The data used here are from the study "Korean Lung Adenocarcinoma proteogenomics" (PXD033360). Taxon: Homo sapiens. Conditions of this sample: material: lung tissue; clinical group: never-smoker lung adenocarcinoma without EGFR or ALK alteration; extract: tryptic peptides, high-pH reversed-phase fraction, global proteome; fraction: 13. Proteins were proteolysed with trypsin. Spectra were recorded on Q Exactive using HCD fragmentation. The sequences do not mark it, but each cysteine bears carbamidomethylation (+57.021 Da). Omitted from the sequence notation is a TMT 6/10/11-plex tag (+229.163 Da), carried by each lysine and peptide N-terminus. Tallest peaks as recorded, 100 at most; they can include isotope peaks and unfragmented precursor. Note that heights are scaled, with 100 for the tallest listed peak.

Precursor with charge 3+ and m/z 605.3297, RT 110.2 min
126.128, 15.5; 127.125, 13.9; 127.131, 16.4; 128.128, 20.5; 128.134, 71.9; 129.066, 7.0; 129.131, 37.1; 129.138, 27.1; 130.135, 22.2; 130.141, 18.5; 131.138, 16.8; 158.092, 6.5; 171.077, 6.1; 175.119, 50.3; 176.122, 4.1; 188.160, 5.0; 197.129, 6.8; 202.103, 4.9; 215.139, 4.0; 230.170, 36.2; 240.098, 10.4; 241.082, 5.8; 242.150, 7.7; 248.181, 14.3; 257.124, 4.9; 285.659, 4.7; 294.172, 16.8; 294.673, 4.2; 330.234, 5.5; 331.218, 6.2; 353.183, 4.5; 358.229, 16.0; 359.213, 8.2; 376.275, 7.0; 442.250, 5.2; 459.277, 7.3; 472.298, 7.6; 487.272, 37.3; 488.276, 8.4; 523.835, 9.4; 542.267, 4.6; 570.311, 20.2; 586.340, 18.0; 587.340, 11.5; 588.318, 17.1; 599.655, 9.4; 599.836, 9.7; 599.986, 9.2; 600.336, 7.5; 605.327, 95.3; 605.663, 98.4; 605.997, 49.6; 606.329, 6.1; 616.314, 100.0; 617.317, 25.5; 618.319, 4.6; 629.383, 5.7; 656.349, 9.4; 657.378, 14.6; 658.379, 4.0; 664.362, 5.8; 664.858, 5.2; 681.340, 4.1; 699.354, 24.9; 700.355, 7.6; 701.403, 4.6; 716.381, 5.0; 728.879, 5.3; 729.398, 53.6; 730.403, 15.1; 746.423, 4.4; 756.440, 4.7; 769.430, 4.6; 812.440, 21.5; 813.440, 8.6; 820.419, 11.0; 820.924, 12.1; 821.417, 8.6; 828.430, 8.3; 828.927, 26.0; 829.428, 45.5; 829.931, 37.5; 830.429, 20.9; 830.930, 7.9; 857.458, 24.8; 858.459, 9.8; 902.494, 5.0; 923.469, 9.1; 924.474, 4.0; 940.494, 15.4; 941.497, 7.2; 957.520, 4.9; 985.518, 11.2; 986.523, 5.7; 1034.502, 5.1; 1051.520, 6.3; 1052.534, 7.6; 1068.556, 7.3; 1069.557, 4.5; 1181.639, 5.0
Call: QEELQQLEQQRR (confident)
Modifications: only the fixed ones
Explained intensity: 75%
Bonds covered: 11 of 11
Species: Homo sapiens
Residues the ladder does not order: none
Fragment annotation: 175.12 y1, 331.22 y2, 459.28 y3, 294.17 y4^2, 716.38 y5, 957.52 y7, 599.84 y9^2, 664.36 y10^2, 728.88 y11^2, 358.23 b1, 487.27 b2, 616.31 b3, 729.40 b4, 857.46 b5, 985.52 b6, 158.09 y1-NH3, 442.25 y3-NH3, 570.31 y4-NH3, 285.66 y4-NH3^2, 699.35 y5-NH3, 812.44 y6-NH3, 940.49 y7-NH3, 1068.56 y8-NH3, 1181.64 y9-NH3, 330.23 a1, 588.32 a3, 701.40 a4, 599.66 p-NH3^3, 605.33 p^3, 242.15 int LQ, 257.12 int QQ, 542.27 int EQQR, 230.17 tag ion, 126.13 tag reporter, 127.13 tag reporter, 127.13 tag reporter, 128.13 tag reporter, 128.13 tag reporter, 129.13 tag reporter, 129.14 tag reporter, 130.14 tag reporter, 130.14 tag reporter, 131.14 tag reporter, 176.12 y1 iso1, 294.67 y4^2 iso1, 488.28 b2 iso1, 599.99 p-NH3^3 iso1, 600.34 y9^2 iso1, 605.66 p^3 iso1, 606.00 p^3 iso2, 606.33 p^3 iso3, 617.32 b3 iso1, 618.32 b3 iso2, 664.86 y10^2 iso1, 700.36 y5-NH3 iso1, 730.40 b4 iso1, 813.44 y6-NH3 iso1, 858.46 b5 iso1, 941.50 y7-NH3 iso1, 986.52 b6 iso1, 1069.56 y8-NH3 iso1